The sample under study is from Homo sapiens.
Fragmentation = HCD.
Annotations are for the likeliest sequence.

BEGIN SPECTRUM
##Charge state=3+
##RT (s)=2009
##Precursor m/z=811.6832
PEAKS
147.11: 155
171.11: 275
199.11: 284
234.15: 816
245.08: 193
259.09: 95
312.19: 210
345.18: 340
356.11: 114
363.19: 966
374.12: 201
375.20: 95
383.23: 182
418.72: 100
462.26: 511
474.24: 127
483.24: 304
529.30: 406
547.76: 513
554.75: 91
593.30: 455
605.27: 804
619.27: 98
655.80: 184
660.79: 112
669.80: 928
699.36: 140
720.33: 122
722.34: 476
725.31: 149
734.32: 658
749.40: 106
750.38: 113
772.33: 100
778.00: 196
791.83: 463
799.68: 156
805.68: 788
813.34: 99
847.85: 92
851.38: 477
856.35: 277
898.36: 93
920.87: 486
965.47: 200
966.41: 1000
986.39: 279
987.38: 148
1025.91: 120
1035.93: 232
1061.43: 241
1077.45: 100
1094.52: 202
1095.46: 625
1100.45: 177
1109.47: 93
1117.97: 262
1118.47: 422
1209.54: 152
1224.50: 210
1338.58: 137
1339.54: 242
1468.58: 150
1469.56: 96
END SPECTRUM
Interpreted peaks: 147.11 y1 | 234.15 y2 | 363.19 y3 | 462.26 y4 | 593.30 y5 | 722.34 y6 | 851.38 y7 | 966.41 y8 | 1095.46 y9 | 1224.50 y10 | 1339.54 y11 | 1025.91 y17++ | 1061.43 y18++ | 1117.97 y19++ | 778.00 y20+++ | 199.11 b2 | 312.19 b3 | 383.23 b4 | 749.40 b7 | 375.20 b7++ | 418.72 b8++ | 965.47 b9 | 483.24 b9++ | 1094.52 b10 | 547.76 b10++ | 1209.54 b11 | 605.27 b11++ | 1338.58 b12 | 669.80 b12++ | 734.32 b13++ | 791.83 b14++ | 856.35 b15++ | 920.87 b16++ | 986.39 b17++ | 1035.93 b18++ | 1100.45 b19++ | 345.18 y3-H2O | 1077.45 y9-H2O | 474.24 b9-H2O++ | 660.79 b12-H2O++ | 725.31 b13-H2O++ | 847.85 b15-NH3++ | 171.11 a2 | 805.68 p-H2O+++ | 245.08 ED internal | 259.09 EE internal | 356.11 EED-H2O internal | 374.12 EED internal | 1118.47 y19++ iso1
Proposed peptide: TPLATHQSEEDEEDEEMVESK
Probability: 0.95
Alternatives: none
PTMs: none
Precursor error: +4.3 ppm
Matched intensity: 89%
Species: Homo sapiens
Observed mass: 2432.028 Da